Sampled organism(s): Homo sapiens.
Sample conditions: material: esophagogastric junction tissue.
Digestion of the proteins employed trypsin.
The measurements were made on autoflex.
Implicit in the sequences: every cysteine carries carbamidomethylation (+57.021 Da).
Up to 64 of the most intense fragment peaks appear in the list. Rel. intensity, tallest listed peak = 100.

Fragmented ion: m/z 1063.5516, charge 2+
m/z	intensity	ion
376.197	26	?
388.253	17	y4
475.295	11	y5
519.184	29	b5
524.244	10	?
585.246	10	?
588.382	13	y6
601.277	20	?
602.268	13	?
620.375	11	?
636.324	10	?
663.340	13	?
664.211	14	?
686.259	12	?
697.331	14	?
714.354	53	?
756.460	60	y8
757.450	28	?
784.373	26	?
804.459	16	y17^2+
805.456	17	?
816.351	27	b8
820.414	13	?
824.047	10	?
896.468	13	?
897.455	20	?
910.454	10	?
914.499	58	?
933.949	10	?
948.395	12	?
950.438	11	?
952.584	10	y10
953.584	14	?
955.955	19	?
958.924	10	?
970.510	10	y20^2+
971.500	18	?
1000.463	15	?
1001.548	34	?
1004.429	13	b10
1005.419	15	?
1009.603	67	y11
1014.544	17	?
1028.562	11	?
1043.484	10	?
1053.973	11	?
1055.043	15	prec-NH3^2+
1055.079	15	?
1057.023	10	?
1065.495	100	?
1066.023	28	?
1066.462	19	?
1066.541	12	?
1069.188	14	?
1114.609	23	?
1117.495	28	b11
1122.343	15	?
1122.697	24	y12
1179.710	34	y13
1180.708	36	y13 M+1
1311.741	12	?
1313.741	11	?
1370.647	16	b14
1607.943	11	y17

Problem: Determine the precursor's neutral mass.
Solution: It is 2125.089 Da, since (m/z − 1.00728) × 2 gives that value.

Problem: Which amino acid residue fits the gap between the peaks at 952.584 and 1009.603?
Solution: Measured gap 57.019 versus residue mass 57.021: a match to glycine (G).

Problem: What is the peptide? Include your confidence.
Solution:
* VSGCDPSIMGIGPVPAISGALK (very strong, 99%)

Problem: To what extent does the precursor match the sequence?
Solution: By calculation the m/z is 1063.5529, which means an error of -1.2 ppm.

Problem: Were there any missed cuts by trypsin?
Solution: The peptide contains none.